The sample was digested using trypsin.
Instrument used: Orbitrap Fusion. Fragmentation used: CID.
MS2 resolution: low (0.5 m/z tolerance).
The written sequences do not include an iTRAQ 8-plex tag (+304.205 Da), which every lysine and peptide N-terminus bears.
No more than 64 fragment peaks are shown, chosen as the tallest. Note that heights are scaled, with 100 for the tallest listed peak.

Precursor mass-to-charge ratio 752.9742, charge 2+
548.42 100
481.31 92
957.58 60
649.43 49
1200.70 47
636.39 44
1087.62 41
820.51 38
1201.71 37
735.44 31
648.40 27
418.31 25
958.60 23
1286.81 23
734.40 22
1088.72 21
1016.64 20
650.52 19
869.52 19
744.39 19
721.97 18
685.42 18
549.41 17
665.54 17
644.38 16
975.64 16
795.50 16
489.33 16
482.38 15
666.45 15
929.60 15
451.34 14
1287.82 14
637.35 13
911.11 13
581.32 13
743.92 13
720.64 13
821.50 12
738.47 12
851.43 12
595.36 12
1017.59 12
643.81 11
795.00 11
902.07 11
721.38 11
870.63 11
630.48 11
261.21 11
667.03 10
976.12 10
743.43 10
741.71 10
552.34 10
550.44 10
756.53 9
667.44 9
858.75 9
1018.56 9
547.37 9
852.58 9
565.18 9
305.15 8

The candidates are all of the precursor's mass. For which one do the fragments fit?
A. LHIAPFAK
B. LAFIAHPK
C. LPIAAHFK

LAFIAHPK, option B. Matched fragment ions of the b and y series: 3 for A, 12 for B and 4 for C.

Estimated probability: 0.99
Identified fragments: {"b1": 418.31, "y1": 451.34, "b2": 489.33, "y2": 548.42, "y2 13C": 549.41, "b3": 636.39, "b3 13C": 637.35, "y3": 685.42, "prec-H2O²⁺": 743.92, "y4": 756.53, "b5": 820.51, "b5 13C": 821.50, "y5": 869.52, "y5 13C": 870.63, "a6": 929.60, "b6": 957.58, "b6 13C": 958.60, "y6": 1016.64, "y6 13C": 1017.59, "y7": 1087.62, "y7 13C": 1088.72}